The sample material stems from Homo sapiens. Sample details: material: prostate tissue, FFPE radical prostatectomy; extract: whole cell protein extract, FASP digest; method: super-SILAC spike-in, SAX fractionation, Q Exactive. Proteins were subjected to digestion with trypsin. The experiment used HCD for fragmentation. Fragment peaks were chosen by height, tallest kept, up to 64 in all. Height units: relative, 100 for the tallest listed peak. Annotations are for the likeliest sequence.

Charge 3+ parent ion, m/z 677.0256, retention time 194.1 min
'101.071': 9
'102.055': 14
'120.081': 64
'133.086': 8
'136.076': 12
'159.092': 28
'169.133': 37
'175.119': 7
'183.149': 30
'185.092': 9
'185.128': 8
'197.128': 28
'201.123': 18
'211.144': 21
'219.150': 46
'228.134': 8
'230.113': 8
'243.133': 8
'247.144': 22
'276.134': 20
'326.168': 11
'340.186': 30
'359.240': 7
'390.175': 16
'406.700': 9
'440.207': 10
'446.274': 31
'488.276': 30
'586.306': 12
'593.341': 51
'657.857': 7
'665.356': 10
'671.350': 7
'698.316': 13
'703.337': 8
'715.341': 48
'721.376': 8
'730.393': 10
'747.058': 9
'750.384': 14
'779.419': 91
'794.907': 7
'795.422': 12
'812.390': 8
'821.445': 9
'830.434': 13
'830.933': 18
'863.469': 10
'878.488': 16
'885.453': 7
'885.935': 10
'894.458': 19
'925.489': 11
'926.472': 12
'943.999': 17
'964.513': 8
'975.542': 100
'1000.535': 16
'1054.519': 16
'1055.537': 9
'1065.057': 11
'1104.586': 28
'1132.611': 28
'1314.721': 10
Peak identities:
175.119: y1+
359.240: y3+
446.274: y4+
593.341: y5+
779.419: y6+
878.488: y7+
975.542: y8+
488.276: y8++
1104.586: y9+
1314.721: y11+
276.134: b2+
390.175: b3+
715.341: b6+
812.390: b7+
1054.519: b9+
698.316: b6-NH3+
671.350: parent-NH3+++
169.133: int. PV-CO
183.149: int. PI-CO
185.128: int. LA
197.128: int. PV
201.123: int. SL
211.144: int. PI
243.133: int. IE
326.168: int. PVE
340.186: int. EPI
730.393: int. PVWFSL
101.071: Imm-Q
102.055: Imm-E
120.081: Imm-F
159.092: Imm-W
Assignment: FQNPVEPIEPVWFSLAR
Reliability: 0.99
Mods: none | Backbone bonds with an ion: 12 of 16 | Source protein: Acrosomal protein KIAA1210 (KIAA1210, Q9ULL0) | Precursor neutral mass: 2028.055 Da